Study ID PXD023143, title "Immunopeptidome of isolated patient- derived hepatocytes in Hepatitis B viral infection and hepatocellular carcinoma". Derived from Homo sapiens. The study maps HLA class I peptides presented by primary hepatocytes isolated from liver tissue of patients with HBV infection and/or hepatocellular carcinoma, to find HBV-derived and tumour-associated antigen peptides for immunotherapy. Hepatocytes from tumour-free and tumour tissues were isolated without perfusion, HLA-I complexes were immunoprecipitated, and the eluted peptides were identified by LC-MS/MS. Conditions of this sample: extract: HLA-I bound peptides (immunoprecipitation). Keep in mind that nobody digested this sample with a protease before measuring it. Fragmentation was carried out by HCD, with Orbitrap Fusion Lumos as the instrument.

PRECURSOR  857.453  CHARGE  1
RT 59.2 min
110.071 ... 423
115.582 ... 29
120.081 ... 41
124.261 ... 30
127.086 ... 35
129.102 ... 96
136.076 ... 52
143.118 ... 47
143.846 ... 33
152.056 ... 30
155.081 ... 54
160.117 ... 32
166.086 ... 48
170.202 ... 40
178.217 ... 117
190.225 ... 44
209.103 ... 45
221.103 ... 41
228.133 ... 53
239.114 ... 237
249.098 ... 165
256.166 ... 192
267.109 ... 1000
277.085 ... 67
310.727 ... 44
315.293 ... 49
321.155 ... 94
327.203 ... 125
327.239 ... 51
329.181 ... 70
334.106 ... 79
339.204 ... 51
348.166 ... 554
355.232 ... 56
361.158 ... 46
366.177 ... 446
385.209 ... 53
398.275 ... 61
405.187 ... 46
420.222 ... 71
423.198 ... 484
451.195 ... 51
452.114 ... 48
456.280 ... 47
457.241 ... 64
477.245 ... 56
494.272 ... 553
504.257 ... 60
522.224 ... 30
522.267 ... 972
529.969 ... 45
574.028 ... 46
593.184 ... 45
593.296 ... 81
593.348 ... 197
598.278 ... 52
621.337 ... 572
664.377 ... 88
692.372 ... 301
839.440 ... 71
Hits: {"HEVGVVAF": 0.99}
Chemical formula: C40H60N10O11; Calculated mass: 856.4443 Da; Taxon: Homo sapiens; Observed mass: 856.446 Da; Order not shown by the fragments: H1-E2
Peaks accounted for: y1 (166.086); b2 (267.109); b3 (366.177); b4 (423.198); b5 (522.267); b6 (621.337); b7 (692.372); b4-H2O (405.187); b5-H2O (504.257); a2 (239.114); a5 (494.272); a7 (664.377); precursor-H2O (839.440); internal-VGV (256.166); internal-GVVA (327.203); internal-VGVV (355.232); internal-EVGV (385.209); immonium H (110.071); immonium F (120.081)